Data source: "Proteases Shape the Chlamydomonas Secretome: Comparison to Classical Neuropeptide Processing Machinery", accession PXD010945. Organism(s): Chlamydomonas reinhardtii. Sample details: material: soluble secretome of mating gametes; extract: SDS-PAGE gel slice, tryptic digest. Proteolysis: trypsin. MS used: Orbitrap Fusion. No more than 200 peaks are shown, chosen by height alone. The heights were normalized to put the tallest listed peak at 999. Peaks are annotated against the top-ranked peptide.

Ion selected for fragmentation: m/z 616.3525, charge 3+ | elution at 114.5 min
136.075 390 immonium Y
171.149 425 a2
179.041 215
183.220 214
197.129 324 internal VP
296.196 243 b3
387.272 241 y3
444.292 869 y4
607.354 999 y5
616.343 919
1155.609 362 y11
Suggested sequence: VVPTPVVYGGTAVYGLVR [probable]
Modifications: none; Elemental formula: C87H139N21O23; Precursor error: +0.2 ppm; Backbone bonds with an ion: 5 of 17; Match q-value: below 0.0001; Source protein: Uncharacterized protein (CHLRE_17g709700v5, A0A2K3CPH0); Location: 273-290; Neutral mass: 1846.036 Da